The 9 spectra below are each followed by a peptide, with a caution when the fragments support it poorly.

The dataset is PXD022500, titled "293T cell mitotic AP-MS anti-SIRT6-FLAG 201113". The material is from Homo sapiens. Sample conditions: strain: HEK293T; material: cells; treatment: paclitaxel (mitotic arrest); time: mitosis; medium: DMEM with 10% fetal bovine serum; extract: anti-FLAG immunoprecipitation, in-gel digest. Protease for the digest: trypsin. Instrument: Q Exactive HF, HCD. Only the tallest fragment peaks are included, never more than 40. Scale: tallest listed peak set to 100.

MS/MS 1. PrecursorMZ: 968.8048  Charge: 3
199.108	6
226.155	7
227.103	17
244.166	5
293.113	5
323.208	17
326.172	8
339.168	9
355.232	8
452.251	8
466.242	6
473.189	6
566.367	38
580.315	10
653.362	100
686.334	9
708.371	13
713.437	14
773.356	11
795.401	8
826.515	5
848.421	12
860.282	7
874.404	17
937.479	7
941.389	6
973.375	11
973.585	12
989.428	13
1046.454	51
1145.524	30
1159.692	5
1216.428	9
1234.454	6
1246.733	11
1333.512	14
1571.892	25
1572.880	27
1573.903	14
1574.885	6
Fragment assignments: [(226.155, "y2-H2O"), (244.166, "y2"), (323.208, "internal PPK"), (326.172, "internal VPE"), (355.232, "y3-NH3"), (566.367, "y5"), (713.437, "y6"), (826.515, "y7"), (860.282, "b7"), (973.375, "b8"), (973.585, "y8"), (1159.692, "y10"), (1216.428, "b10-H2O"), (1234.454, "b10"), (1246.733, "y11"), (1333.512, "b11"), (1571.892, "y14")]
Leading candidate: D[Dehydrated]C[Carbamidomethyl]GC[Carbamidomethyl]KPC[Carbamidomethyl]IC[Carbamidomethyl]TVPEVSSVFIFPPKPK, probability 0.35; else none of these, probability 0.65
Precursor neutral mass: 2903.393 Da

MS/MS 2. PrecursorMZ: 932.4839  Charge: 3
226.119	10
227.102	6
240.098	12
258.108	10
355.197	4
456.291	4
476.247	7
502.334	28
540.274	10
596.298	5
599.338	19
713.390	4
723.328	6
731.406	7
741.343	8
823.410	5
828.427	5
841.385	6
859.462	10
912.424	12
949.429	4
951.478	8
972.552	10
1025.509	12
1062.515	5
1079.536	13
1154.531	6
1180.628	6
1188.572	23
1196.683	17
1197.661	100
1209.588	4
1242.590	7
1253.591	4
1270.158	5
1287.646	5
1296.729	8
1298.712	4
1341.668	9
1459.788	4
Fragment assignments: [(226.119, "internal QP"), (227.102, "internal PE"), (240.098, "b2-H2O"), (258.108, "b2"), (355.197, "internal PEK"), (502.334, "y4"), (599.338, "y10(2+)"), (713.390, "y6-H2O"), (723.328, "b6-H2O"), (731.406, "y6"), (741.343, "b6"), (859.462, "y7"), (949.429, "b8-H2O"), (972.552, "y8"), (1062.515, "b9-H2O"), (1180.628, "y10-NH3"), (1197.661, "y10"), (1296.729, "y11"), (1459.788, "y12")]
Leading candidate: EQPEKEPELQQYVPQLQNN[Deamidated]TILR, probability 0.70; else EQPEKEPELQQYVPQLQN[Deamidated]NTILR, probability 0.15
These differ only in where the modification sits.
Precursor neutral mass: 2794.430 Da

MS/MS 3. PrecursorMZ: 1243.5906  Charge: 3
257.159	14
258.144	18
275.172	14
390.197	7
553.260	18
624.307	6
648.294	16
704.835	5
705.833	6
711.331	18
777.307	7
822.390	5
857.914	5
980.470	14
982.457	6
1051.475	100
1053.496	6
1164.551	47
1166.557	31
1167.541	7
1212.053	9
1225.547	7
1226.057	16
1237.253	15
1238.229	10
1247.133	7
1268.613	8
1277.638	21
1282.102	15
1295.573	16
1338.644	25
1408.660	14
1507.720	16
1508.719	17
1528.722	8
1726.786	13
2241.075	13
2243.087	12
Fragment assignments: [(257.159, "y2-H2O"), (258.144, "y2-NH3"), (275.172, "y2"), (390.197, "y3"), (553.260, "y4"), (624.307, "y5"), (648.294, "b12(2+)"), (704.835, "b13(2+)"), (711.331, "y6"), (822.390, "y14(2+)"), (857.914, "y15(2+)"), (980.470, "b9"), (1051.475, "y9"), (1164.551, "y10"), (1225.547, "b23(2+)"), (1226.057, "b23(2+) isotope"), (1237.253, "precursor-NH3(3+)"), (1277.638, "y11"), (1282.102, "b24(2+)"), (1295.573, "b12"), (1338.644, "b25(2+)"), (1408.660, "b13"), (1507.720, "b14"), (1508.719, "b28(2+)"), (1528.722, "y13"), (1726.786, "b32(2+)")]
Leading candidate: KGTTSYNEVADELVAEFSAADNHILPNESAYDQK as its M+2 isotope, probability 0.90
Formula: C161H244N42O60
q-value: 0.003
Precursor neutral mass: 3727.750 Da (M+2 peak)

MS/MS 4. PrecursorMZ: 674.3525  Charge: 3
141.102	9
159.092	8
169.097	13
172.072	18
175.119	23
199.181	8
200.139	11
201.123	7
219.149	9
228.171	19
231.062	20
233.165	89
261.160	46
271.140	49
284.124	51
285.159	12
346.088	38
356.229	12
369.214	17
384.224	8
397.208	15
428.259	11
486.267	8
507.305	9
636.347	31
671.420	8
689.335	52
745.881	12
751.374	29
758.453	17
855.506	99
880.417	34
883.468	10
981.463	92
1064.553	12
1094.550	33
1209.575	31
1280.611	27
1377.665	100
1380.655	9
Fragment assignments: [(141.102, "internal PA-CO"), (169.097, "internal PA"), (172.072, "internal GN"), (175.119, "y1"), (233.165, "a2"), (261.160, "b2"), (271.140, "internal VGN"), (284.124, "internal PAD"), (384.224, "internal VGNL"), (397.208, "internal LPAD"), (507.305, "y3"), (636.347, "y4"), (689.335, "y11(2+)"), (745.881, "y12(2+)"), (751.374, "y5"), (880.417, "y6"), (981.463, "y7"), (1094.550, "y8"), (1209.575, "y9"), (1280.611, "y10"), (1377.665, "y11")]
Leading candidate: LFVGNLPADITEDEFK[Carbamidomethyl]R, probability 0.70; else none of these, probability 0.30
Precursor neutral mass: 2020.036 Da

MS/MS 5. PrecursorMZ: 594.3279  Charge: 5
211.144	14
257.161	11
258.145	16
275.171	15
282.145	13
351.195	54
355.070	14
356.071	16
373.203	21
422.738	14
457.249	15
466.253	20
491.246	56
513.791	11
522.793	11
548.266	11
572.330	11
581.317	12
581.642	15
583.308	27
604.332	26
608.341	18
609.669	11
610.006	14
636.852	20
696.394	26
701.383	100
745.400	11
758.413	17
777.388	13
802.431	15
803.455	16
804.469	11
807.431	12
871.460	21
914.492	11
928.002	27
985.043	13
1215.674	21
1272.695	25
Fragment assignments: [(211.144, "internal PL"), (257.161, "y2-H2O"), (258.145, "y2-NH3"), (275.171, "y2"), (351.195, "y6(2+)"), (373.203, "b6(2+)"), (422.738, "b7(2+)"), (457.249, "b12(3+)"), (466.253, "b8(2+)"), (491.246, "y4"), (513.791, "b9-H2O(2+)"), (522.793, "b9(2+)"), (572.330, "b10(2+)"), (583.308, "internal PKDEI"), (604.332, "y5"), (608.341, "b5"), (636.852, "b11(2+)"), (696.394, "internal PKDEIL"), (701.383, "y6"), (745.400, "b6"), (802.431, "y7"), (871.460, "b15(2+)"), (928.002, "b16(2+)"), (1272.695, "b11")]
Leading candidate: [Carbamidomethyl]-KPLPDHVSIVEPKDEILPTTPISEQK, probability 0.55; else K[Carbamidomethyl]PLPDHVSIVEPKDEILPTTPISEQK, probability 0.10; else KPLPD[Carbamidomethyl]HVSIVEPKDEILPTTPISEQK, probability 0.05; else none of these, probability 0.30
These differ only in where the modification sits.
Precursor neutral mass: 2966.603 Da

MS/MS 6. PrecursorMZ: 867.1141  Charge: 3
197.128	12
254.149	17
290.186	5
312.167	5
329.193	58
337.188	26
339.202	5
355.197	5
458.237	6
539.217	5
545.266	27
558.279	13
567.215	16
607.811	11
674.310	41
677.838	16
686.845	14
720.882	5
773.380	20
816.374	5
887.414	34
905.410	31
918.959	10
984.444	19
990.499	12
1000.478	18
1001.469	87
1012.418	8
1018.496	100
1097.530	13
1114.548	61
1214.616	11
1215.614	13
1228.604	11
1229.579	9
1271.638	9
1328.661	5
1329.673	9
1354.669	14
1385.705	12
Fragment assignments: [(197.128, "internal PV"), (254.149, "internal PVG"), (312.167, "y3-NH3"), (329.193, "y3"), (339.202, "internal PLGA"), (355.197, "internal PVGT"), (458.237, "y4"), (539.217, "a5"), (545.266, "y5"), (558.279, "b11(2+)"), (567.215, "b5"), (607.811, "b12(2+)"), (674.310, "y6"), (677.838, "b14-H2O(2+)"), (686.845, "b14(2+)"), (773.380, "y7"), (887.414, "y8"), (905.410, "b9"), (984.444, "y9-NH3"), (990.499, "a10"), (1000.478, "b10-H2O"), (1001.469, "y9"), (1018.496, "b10"), (1097.530, "b11-H2O"), (1114.548, "y10"), (1214.616, "b12"), (1215.614, "b12 isotope"), (1271.638, "b13"), (1354.669, "b14-H2O"), (1385.705, "y13")]
Leading candidate: EGDAH[Carbamidomethyl]PLGALPVGTLINNVESEPGR, probability 0.35; else E[Carbamidomethyl]GDAHPLGALPVGTLINNVESEPGR, probability 0.15; else EGD[Carbamidomethyl]AHPLGALPVGTLINNVESEPGR, probability 0.15; else [Carbamidomethyl]-EGDAHPLGALPVGTLINNVESEPGR, probability 0.05; else none of these, probability 0.30
These differ only in where the modification sits.
Precursor neutral mass: 2598.320 Da

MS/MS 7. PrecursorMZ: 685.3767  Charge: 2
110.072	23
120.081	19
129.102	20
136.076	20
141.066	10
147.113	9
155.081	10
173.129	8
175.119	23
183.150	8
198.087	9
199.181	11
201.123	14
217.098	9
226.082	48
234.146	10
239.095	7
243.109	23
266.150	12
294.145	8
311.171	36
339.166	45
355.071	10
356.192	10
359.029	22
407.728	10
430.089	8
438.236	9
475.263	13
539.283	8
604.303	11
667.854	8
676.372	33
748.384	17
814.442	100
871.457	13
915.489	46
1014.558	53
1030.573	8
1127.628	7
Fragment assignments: no ion series assigned
Leading candidate: unidentified
Precursor neutral mass: 1368.739 Da

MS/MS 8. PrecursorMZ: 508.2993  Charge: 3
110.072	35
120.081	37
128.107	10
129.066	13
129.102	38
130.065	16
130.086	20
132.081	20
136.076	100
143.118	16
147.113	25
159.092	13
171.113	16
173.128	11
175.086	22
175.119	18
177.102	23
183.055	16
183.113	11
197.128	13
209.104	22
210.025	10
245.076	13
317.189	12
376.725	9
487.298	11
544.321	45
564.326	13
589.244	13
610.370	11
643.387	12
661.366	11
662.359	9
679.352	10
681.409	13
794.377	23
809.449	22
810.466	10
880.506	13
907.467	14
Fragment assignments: [(175.119, "y1"), (376.725, "b7(2+)"), (487.298, "y4"), (544.321, "y5"), (610.370, "b5"), (643.387, "y6"), (681.409, "b6"), (809.449, "b8"), (880.506, "b9")]
Leading candidate: [Carbamidomethyl]-TRPVVAAGAVGLAQR, probability 0.35; else none of these, probability 0.65
Precursor neutral mass: 1521.876 Da

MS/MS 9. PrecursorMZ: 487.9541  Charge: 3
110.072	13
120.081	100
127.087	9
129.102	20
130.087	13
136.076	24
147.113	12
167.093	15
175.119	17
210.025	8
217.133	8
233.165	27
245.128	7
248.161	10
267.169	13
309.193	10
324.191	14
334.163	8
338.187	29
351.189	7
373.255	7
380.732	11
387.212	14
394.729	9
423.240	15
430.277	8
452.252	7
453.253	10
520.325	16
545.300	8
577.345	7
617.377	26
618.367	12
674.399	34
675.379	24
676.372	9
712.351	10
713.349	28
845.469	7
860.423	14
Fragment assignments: [(110.072, "Imm-H"), (120.081, "Imm-F"), (167.093, "a1"), (175.119, "y1"), (217.133, "internal PF-CO"), (245.128, "internal PF"), (309.193, "y5(2+)"), (334.163, "b2-NH3"), (338.187, "b5(2+)"), (351.189, "b2"), (373.255, "y3"), (394.729, "b6(2+)"), (423.240, "b7(2+)"), (520.325, "y4"), (545.300, "b9(2+)"), (617.377, "y5"), (674.399, "y6"), (845.469, "b7")]
Leading candidate: [Carbamidomethyl]-HRPLNLGPFVVR, probability 0.45; else H[Carbamidomethyl]RPLNLGPFVVR, probability 0.25; else none of these, probability 0.30
These differ only in where the modification sits.
Precursor neutral mass: 1460.840 Da